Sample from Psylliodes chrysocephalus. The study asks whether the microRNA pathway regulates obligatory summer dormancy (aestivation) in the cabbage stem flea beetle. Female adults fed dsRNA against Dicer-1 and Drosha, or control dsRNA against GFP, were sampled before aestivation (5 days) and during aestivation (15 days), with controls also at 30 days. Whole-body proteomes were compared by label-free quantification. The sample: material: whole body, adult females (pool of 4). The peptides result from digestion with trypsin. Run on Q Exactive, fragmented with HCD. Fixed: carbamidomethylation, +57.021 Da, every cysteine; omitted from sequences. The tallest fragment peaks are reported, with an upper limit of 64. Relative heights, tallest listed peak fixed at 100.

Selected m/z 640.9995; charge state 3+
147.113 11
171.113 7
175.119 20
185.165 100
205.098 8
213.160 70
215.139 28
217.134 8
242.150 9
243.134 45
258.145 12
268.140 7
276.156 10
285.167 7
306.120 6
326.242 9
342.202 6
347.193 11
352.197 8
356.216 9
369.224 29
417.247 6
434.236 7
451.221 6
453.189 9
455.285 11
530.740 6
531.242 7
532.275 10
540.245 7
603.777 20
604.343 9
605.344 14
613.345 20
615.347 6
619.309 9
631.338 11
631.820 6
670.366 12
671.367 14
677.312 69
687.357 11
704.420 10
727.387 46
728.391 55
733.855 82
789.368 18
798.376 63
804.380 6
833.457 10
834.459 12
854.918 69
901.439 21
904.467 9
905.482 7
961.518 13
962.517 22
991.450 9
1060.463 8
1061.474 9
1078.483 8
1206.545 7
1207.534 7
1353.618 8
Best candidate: LVIEIFAD(-h2o)HPGQSGGAAEK (prob. 0.85)
Monoisotopic mass: 1919.9741 Da
Precursor error: +1.3 ppm
Share of listed intensity explained: 61%
Bond coverage: 12 of 18
Protein: Myosin heavy chain, muscle (PSYICH_LOCUS1747, A0A9P0CBR1)
Location: 616-634
Annotation:
147.113 11 y1
171.113 7 unassigned
175.119 20 unassigned
185.165 100 a2
205.098 8 unassigned
213.160 70 b2
215.139 28 internal IE-CO
217.134 8 unassigned
242.150 9 unassigned
243.134 45 internal IE
258.145 12 y2-H2O
268.140 7 unassigned
276.156 10 y2
285.167 7 unassigned
306.120 6 internal AD(-h2o)H
326.242 9 b3
342.202 6 internal VIE
347.193 11 y3
352.197 8 unassigned
356.216 9 internal IEI
369.224 29 unassigned
417.247 6 unassigned
434.236 7 unassigned
451.221 6 y10++
453.189 9 internal FAD(-h2o)H
455.285 11 b4
530.740 6 unassigned
531.242 7 unassigned
532.275 10 y6
540.245 7 unassigned
603.777 20 y13++
604.343 9 unassigned
605.344 14 unassigned
613.345 20 unassigned
615.347 6 unassigned
619.309 9 y7
631.338 11 unassigned
631.820 6 unassigned
670.366 12 unassigned
671.367 14 unassigned
677.312 69 y14++
687.357 11 unassigned
704.420 10 unassigned
727.387 46 unassigned
728.391 55 unassigned
733.855 82 y15++
789.368 18 y16-H2O++
798.376 63 y16++
804.380 6 y9
833.457 10 unassigned
834.459 12 unassigned
854.918 69 y17++
901.439 21 y10
904.467 9 unassigned
905.482 7 unassigned
961.518 13 unassigned
962.517 22 unassigned
991.450 9 unassigned
1060.463 8 unassigned
1061.474 9 unassigned
1078.483 8 unassigned
1206.545 7 y13
1207.534 7 unassigned
1353.618 8 y14